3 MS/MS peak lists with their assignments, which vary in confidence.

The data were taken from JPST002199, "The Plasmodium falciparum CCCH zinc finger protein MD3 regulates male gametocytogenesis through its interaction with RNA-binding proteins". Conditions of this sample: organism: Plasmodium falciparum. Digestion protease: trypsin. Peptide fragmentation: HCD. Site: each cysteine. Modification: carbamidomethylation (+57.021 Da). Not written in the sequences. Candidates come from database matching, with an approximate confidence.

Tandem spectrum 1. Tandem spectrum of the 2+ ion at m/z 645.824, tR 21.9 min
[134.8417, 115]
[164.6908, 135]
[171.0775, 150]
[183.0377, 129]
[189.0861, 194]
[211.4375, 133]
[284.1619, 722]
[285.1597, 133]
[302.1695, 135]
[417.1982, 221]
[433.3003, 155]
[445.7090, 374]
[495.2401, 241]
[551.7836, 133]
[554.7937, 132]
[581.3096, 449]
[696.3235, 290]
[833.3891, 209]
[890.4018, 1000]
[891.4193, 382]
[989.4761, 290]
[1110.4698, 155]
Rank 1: unidentified

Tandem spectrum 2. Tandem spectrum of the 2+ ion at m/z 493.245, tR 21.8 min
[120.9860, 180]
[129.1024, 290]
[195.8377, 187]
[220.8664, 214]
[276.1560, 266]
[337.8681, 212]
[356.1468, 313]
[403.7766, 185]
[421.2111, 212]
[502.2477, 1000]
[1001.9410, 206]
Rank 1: unknown

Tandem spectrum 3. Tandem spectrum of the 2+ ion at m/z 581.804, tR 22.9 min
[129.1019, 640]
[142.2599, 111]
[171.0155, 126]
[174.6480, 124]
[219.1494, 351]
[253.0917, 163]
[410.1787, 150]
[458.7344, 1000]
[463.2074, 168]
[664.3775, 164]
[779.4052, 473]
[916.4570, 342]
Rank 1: FVHDNYVIR (85%)
Fragment annotation: a2 = 219.1494, HD internal = 253.0917, y7^2+ = 458.7344, y5 = 664.3775, y6 = 779.4052, y7 = 916.4570